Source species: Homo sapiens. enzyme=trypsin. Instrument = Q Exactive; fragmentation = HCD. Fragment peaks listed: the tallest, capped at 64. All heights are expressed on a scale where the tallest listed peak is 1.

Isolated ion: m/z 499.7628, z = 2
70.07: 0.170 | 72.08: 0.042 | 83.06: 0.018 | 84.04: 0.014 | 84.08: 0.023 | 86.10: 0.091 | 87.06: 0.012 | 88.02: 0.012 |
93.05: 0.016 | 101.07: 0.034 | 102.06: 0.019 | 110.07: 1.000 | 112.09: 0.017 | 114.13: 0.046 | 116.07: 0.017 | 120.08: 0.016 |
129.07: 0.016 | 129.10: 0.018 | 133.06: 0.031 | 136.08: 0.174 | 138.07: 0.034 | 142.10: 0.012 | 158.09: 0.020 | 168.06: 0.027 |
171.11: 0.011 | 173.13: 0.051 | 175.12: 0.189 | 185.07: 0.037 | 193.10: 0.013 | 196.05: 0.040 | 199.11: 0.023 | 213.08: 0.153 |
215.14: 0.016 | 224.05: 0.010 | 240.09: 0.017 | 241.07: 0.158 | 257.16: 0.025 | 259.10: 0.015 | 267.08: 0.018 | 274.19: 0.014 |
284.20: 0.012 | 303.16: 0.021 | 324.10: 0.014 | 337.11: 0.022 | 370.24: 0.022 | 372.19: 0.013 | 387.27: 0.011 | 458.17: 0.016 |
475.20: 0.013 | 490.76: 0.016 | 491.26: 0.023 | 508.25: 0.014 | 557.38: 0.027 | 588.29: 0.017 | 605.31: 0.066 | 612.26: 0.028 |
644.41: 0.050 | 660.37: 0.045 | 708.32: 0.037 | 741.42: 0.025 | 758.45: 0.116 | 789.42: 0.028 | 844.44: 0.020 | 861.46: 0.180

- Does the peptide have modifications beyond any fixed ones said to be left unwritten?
  No, none to report.

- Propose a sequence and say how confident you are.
  1. HCNSGLLVR | confident

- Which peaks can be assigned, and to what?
  175.12 [y1], 274.19 [y2], 387.27 [y3], 557.38 [y5], 644.41 [y6], 758.45 [y7], 861.46 [y8], 241.07 [b2], 158.09 [y1-NH3], 257.16 [y2-NH3], 370.24 [y3-NH3], 741.42 [y7-NH3], 844.44 [y8-NH3], 337.11 [b3-H2O], 708.32 [b7-NH3], 213.08 [a2], 490.76 [prec-H2O(2+)], 491.26 [prec-NH3(2+)], 171.11 [int(GL)], 259.10 [int(NSG)], 284.20 [int(GLL)], 372.19 [int(NSGL)], 72.08 [immonium V], 86.10 [immonium L/I], 87.06 [immonium N], 110.07 [immonium H], 112.09 [immonium R-NH3]

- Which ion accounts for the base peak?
  m/z 110.07 is due to immonium H, that is, the immonium ion of histidine.

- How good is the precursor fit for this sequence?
  Against the calculated m/z of 499.7636, the error is -1.7 ppm.

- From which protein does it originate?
  CD27 antigen (CD27, P26842), residues 86 to 94.